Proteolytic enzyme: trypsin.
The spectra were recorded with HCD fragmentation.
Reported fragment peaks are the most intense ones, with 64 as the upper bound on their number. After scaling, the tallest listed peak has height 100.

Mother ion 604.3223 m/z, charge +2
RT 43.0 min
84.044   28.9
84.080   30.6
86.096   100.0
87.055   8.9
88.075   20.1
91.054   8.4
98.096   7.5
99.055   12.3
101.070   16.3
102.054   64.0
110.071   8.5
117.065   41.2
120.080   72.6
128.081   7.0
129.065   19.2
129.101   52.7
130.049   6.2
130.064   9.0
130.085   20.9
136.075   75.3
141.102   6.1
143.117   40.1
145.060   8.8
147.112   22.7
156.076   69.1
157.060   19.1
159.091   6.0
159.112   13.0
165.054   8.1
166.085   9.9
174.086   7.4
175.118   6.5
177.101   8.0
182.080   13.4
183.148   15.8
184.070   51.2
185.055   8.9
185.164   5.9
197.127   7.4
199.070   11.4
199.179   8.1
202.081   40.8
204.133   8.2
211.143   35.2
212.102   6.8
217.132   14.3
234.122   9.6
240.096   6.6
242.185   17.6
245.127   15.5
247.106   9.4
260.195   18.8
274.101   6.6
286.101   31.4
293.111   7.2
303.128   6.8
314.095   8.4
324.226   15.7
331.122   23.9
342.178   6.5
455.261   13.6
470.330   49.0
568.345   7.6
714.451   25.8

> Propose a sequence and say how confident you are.
[Carbamidomethyl]-SGEYPFPLIK
Assignment confidence: 85%

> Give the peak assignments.
147.112 -> y1; 260.195 -> y2; 470.330 -> y4; 714.451 -> y6; 145.060 -> b1; 202.081 -> b2; 331.122 -> b3; 129.101 -> y1-18; 130.085 -> y1-17; 242.185 -> y2-18; 184.070 -> b2-18; 117.065 -> a1; 174.086 -> a2; 303.128 -> a3; 183.148 -> internal-PL-28; 211.143 -> internal-PL; 217.132 -> internal-PF-28; 245.127 -> internal-PF; 293.111 -> internal-EY; 324.226 -> internal-PLI; 342.178 -> internal-PFP; 455.261 -> internal-PFPL; 568.345 -> internal-PFPLI; 84.044 -> immonium E-18; 84.080 -> immonium K-17; 86.096 -> immonium L/I; 102.054 -> immonium E; 120.080 -> immonium F; 136.075 -> immonium Y

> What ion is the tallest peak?
m/z 86.096, ion immonium L/I, the immonium ion of leucine or isoleucine.